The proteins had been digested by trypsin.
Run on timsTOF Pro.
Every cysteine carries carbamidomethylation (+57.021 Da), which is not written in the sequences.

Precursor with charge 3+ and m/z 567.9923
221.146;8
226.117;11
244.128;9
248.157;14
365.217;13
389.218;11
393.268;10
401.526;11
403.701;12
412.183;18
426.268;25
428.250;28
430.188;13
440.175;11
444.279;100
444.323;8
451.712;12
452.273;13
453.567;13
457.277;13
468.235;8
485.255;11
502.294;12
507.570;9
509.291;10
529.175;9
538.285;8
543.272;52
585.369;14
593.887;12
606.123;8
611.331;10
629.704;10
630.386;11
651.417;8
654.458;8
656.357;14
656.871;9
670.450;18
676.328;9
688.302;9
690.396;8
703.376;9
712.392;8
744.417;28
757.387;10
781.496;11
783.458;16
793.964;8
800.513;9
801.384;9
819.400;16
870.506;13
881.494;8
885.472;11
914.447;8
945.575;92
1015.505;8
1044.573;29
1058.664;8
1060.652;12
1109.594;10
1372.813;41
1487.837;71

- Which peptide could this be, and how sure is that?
  TLDADKIFQLLPVTK [very strong]

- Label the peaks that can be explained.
    244.128 internal-DK
  248.157 y2
  389.218 internal-IFQ
  426.268 y4-H2O
  428.250 internal-ADKI
  430.188 internal-DADK
  444.279 y4
  585.369 y10-NH3 2+
  593.887 y10 2+
  670.450 y6
  744.417 y13 2+
  781.496 y7-NH3
  945.575 y8
  1015.505 b9-NH3
  1058.664 y9
  1372.813 y12
  1487.837 y13